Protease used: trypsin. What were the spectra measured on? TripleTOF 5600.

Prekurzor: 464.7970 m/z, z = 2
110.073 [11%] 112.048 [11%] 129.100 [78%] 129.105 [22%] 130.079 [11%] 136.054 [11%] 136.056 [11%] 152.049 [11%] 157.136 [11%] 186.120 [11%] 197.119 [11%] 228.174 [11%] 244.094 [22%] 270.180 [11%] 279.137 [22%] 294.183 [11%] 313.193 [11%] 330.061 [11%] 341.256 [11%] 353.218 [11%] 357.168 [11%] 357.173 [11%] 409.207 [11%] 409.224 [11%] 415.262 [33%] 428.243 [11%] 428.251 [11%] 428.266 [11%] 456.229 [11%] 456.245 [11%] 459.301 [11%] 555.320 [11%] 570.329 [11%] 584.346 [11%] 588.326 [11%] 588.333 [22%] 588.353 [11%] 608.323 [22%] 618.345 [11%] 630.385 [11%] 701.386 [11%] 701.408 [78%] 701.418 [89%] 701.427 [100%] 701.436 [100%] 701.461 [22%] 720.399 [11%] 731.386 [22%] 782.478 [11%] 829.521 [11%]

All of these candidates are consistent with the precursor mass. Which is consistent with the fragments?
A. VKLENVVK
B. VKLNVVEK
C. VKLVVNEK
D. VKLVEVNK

A. The counts of b and y ions that match are 9 for A, 7 for B, 7 for C and 7 for D.

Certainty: 99%
Peak labels: 459.301 = y4+, 588.333 = y5+, 701.418 = y6+, 829.521 = y7+, 415.262 = y7++, 228.174 = b2+, 341.256 = b3+, 584.346 = b5+, 782.478 = b7+, 570.329 = y5-H2O+, 456.245 = int(LENV)